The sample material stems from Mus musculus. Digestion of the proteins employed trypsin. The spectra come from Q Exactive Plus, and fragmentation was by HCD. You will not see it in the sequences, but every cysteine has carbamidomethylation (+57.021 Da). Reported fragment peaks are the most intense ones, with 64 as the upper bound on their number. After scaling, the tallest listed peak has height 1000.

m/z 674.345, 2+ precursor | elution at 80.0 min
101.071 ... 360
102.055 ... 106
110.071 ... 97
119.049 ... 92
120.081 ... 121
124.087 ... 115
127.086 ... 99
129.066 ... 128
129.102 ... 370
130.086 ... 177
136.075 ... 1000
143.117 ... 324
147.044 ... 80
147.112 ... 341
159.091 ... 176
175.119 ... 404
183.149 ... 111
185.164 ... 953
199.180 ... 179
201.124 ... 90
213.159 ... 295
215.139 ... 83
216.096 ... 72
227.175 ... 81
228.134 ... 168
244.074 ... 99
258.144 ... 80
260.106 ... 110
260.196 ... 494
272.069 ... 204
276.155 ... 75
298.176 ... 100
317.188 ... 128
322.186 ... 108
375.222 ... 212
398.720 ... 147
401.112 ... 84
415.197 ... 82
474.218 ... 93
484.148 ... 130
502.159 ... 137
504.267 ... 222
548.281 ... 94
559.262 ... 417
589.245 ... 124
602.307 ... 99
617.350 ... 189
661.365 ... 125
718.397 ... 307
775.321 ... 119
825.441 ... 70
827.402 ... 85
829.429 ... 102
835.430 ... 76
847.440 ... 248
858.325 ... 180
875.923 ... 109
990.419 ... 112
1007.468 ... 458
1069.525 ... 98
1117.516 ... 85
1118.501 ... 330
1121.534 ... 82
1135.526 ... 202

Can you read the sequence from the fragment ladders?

For precursor m/z 674.345 and charge 2+: neutral mass 1346.675 Da.

The y ladder begins at 19.018 (water plus a proton) and is read from the C-terminus:
y1 147.112: +128.094 = K
y2 260.196: +113.084 = L/I
y3 375.222: +115.026 = D
y4 504.267: +129.045 = E
y5 617.350: +113.083 = L/I
y6 718.397: +101.047 = T
y7 847.440: +129.043 = E
y8 1007.468: +160.028 = C(+57.02)
y9 1135.526: +128.058 = Q
Final y -> MH+: 212.16 = a gap that could be L/I + V

That gives (212.16 Da)QCETLEDLK; these steps do not settle the rest. L is written for L/I.

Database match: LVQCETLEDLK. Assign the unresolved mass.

LV weighs 212.152, for the gap of 212.16.
Whole peptide: calculated 1346.675 Da, measured 1346.675.

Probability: 99%
Peaks accounted for:
ion	m/z
imm(Q)	101.071
imm(E)	102.055
y1-H2O	129.102
y1-NH3	130.086
y1	147.112
a2	185.164
b2	213.159
internal-TL	215.139
internal-VQ	228.134
y2	260.196
y3	375.222
y4	504.267
y9-H2O++	559.262
y5	617.350
y6	718.397
b7-NH3	827.402
y7-H2O	829.429
y7	847.440
y8	1007.468
y9-H2O	1117.516
y9-NH3	1118.501
y9	1135.526